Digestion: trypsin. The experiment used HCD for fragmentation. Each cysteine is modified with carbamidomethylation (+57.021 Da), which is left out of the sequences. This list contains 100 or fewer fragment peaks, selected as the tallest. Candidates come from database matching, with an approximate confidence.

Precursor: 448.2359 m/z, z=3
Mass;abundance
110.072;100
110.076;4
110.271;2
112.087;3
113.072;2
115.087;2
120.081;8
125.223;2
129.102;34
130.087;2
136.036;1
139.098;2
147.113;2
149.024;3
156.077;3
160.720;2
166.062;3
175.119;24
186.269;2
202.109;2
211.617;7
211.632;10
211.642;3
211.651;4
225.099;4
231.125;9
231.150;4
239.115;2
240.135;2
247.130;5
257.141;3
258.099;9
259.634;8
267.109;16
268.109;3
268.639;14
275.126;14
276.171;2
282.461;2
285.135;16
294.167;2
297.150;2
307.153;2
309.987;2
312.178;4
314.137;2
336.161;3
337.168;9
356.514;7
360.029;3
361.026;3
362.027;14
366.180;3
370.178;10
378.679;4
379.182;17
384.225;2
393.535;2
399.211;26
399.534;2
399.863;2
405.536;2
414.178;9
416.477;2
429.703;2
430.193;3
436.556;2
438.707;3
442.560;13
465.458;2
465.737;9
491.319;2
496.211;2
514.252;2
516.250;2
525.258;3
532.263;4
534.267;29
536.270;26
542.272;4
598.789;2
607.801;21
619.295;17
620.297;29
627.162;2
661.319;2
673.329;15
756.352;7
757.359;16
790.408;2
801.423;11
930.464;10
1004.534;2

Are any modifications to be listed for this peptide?
Negative.

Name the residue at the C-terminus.
The residue is arginine (R).

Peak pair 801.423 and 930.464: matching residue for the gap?
The match is glutamate (E): gap 129.041, residue mass 129.043.

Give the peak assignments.
- y1 +R, 175.119
- y2 +H, 312.178
- y3 +S, 399.211
- y4 +H, 536.270
- y4++, 268.639
- y5 +H, 673.329
- y5++, 337.168
- y6 +K, 801.423
- y7 +E, 930.464
- y7++, 465.737
- y8++ +H, 534.267
- y8+++, 356.514
- y9++ +F, 607.801
- y9+++, 405.536
- b2 +KF, 276.171
- b4 +HE, 542.272
- y2-H2O, 294.167
- y4-H2O++, 259.634
- y8-H2O++, 525.258
- y9-H2O++, 598.789
- b6-NH3, 790.408
- precursor-NH3+++, 442.560
- internal-HS, 225.099
- internal-HE-CO, 239.115
- internal-HH-CO, 247.130
- internal-FH-CO, 257.141
- internal-HE, 267.109
- internal-HH, 275.126
- internal-FH, 285.135
- internal-FHE, 414.178
- internal-HEKH, 532.263
- H immonium, 110.072
- R-NH3 immonium, 112.087
- F immonium, 120.081

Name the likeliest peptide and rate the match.
1. KFHEKHHSHR - 99%